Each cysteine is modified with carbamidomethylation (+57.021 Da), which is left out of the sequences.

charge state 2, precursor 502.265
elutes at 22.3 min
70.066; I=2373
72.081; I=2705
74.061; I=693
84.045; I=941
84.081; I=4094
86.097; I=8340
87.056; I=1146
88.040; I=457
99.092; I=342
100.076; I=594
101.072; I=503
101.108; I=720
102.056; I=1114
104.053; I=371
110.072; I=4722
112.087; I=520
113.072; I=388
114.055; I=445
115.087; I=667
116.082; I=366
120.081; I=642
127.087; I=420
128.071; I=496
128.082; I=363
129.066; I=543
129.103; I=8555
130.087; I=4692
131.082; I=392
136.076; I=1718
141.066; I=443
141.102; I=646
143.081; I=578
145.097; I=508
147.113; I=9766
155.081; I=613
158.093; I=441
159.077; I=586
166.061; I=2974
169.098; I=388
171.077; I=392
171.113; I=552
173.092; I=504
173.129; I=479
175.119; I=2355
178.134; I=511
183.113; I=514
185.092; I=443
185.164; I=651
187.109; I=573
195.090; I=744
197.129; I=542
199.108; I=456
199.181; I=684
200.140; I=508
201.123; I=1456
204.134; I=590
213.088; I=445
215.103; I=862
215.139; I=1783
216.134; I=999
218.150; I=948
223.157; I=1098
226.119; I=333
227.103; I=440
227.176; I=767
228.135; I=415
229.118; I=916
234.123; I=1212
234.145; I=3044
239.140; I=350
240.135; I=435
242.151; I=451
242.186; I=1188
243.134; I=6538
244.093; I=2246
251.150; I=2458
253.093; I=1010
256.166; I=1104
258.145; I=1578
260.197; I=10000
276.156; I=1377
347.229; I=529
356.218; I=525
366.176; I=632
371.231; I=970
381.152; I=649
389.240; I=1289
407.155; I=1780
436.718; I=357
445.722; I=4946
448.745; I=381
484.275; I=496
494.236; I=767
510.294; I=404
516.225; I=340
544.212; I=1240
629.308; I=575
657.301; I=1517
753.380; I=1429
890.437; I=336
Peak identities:
147.113 → y1
129.103 → y1-H2O
86.097 → Imm-L/I
445.722 → y7 2+
110.072 → Imm-H
130.087 → y1-NH3
84.081 → Imm-K-NH3
234.145 → y2
251.150 → b2
407.155 → int. DQY
136.076 → Imm-Y
657.301 → b5
753.380 → y6
544.212 → int. HDQY
223.157 → a2
216.134 → y2-H2O
84.045 → Imm-Q-NH3
494.236 → b4
101.108 → Imm-K
381.152 → int. HDQ
366.176 → b3
629.308 → a5
347.229 → y3
101.072 → Imm-Q
88.040 → Imm-D
510.294 → y4
436.718 → y7-H2O 2+
890.437 → y7
Peptide call: IHDQYISK - high
Theoretical neutral mass: 1002.5134 Da
Backbone bonds with an ion: 7 of 7
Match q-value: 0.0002
From protein: Succinate-semialdehyde dehydrogenase, mitochondrial (alh-7, O02266)
Residues: 312-319
Species: Caenorhabditis elegans
Measured neutral mass: 1002.515 Da
Residues whose order the peaks leave open: none

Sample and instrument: Species in the dataset: Caenorhabditis elegans and Homo sapiens. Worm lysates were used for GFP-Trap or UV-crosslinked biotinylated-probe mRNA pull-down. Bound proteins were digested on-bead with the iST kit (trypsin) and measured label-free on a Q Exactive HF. The peptides result from digestion with trypsin. Acquired on Q Exactive HF with HCD.